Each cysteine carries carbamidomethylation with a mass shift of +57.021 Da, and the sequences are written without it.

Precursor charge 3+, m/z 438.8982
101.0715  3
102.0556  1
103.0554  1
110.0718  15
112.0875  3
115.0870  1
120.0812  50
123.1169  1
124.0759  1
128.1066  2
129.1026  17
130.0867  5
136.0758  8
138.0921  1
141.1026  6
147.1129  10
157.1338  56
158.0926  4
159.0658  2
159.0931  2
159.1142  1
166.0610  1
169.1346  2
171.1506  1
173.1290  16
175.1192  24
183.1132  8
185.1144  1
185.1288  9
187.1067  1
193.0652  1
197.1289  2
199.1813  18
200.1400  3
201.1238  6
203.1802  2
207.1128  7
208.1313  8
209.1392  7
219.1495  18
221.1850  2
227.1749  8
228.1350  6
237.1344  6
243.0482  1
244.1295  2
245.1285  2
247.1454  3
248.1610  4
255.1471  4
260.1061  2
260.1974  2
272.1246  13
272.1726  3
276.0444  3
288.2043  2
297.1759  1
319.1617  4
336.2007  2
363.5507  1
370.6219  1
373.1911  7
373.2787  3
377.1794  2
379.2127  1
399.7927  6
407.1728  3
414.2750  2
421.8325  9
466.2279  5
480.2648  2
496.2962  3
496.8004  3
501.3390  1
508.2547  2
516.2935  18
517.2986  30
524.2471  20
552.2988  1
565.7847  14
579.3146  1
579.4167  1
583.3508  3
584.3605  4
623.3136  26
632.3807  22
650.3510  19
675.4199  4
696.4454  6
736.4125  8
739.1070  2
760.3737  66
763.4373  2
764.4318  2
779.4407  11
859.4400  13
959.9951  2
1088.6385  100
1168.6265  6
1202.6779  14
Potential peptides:
1. ALGDVVHVFSDR (0.99)
Chemical formula: C58H91N17O18; Precursor error: -0.0 ppm; Share of listed intensity explained: 38%; Bonds covered: 7 of 11; Neutral mass: 1313.673 Da; Order not shown by the fragments: A1-L2, G3-V5, S10-D11
Ions assigned: Imm-H 110.07, Imm-R-NH3 112.09, Imm-F 120.08, a2 157.13, y1-NH3 158.09, y1 175.12, b2 185.13, int(GDV) 272.12, int(VVH) 336.20, y3 377.18, y4 524.25, y10 2+ 565.78, y5 623.31, y6 760.37, y7 859.44

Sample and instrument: The sample under study is from Trypanosoma brucei. Cleaved with trypsin. The measurements were made on Q Exactive. Fragment m/z values are singly charged equivalents where a charge could be assigned, and as recorded otherwise.